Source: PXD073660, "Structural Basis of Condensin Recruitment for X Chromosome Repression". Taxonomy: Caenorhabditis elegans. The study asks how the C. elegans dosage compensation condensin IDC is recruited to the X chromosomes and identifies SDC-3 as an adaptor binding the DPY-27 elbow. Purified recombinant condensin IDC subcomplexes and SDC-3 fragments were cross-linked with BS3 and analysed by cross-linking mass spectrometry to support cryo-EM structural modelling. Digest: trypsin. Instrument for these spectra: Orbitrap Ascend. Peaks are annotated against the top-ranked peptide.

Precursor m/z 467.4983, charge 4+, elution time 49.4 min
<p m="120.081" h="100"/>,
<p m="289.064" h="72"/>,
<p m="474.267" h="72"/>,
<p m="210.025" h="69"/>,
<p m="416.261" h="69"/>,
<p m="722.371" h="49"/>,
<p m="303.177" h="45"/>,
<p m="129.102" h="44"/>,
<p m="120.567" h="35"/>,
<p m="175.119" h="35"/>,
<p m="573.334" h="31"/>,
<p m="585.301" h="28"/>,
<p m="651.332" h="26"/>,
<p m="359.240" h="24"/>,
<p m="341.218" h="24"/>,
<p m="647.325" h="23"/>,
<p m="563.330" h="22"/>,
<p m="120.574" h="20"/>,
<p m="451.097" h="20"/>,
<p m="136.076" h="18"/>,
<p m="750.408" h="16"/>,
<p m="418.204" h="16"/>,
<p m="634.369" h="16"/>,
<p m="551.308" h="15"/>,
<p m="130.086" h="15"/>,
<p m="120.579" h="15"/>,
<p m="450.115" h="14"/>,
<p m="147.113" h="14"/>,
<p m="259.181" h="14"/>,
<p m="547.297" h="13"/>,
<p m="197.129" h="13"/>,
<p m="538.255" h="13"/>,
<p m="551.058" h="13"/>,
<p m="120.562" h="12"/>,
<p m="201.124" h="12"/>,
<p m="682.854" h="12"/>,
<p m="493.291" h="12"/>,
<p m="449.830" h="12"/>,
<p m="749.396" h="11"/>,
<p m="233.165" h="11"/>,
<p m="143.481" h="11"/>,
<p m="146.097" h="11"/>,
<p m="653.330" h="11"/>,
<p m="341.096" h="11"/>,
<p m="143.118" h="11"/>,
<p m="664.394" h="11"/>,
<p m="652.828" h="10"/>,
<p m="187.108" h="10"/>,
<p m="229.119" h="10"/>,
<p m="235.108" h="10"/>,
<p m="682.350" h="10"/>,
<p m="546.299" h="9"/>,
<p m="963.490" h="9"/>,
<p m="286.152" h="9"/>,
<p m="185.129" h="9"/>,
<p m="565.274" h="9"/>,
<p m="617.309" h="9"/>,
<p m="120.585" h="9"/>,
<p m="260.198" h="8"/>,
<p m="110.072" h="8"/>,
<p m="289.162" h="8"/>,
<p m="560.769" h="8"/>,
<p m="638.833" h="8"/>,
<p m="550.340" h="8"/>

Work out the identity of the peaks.
120.08 immonium F, 175.12 y(1), 201.12 a(2), 229.12 b(2), 286.15 y(2)-NH3, 303.18 y(2), 416.26 y(3), 546.30 y(9)(2+), 563.33 y(4), 585.30 y(15)(3+), 617.31 b(11)(2+), 634.37 y(5), 652.83 b(12)(2+), 653.33 b(12)(2+) M+1, 682.35 y(12)(2+), 682.85 y(12)(2+) M+1, 749.40 y(6), 963.49 y(8)

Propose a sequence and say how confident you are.
IDFKANSKDVDAFLQR
Conf.: 99%
Could also be: none in contention